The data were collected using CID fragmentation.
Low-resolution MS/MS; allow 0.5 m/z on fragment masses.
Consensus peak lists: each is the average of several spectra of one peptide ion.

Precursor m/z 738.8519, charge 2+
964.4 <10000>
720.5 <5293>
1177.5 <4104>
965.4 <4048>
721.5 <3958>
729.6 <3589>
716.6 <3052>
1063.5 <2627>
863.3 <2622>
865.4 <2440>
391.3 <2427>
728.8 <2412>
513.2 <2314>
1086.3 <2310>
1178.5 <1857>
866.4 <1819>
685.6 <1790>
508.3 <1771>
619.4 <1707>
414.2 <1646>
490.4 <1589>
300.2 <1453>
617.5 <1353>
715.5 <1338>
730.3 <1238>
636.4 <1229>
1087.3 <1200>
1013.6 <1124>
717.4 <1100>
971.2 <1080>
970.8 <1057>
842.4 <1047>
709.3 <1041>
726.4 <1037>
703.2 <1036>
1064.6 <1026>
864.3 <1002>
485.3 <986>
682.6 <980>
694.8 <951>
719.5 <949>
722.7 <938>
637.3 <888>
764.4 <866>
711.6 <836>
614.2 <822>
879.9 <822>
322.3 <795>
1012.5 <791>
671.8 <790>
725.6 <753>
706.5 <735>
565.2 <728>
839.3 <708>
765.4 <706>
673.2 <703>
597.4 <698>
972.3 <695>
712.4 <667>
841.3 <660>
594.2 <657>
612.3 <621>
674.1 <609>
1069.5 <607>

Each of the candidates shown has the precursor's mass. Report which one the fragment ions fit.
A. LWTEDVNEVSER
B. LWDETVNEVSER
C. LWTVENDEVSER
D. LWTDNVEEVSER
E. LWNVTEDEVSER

E. Matched ions (b and y): 7 for A, 7 for B, 7 for C, 8 for D and 13 for E.

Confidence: 99%
Fragment matches: 300.2: b2; 391.3: y3; 414.2: b3; 485.3: a4; 490.4: y4; 513.2: b4; 597.4: b5-NH3; 614.2: b5; 619.4: y5; 682.6: y11 2+; 726.4: b6-NH3; 729.6: precursor-H2O 2+; 841.3: b7-NH3; 863.3: y7; 864.3: y7 iso1; 964.4: y8; 965.4: y8 iso1; 1063.5: y9; 1064.6: y9 iso1; 1069.5: b9-NH3; 1086.3: b9; 1087.3: b9 iso1; 1177.5: y10; 1178.5: y10 iso1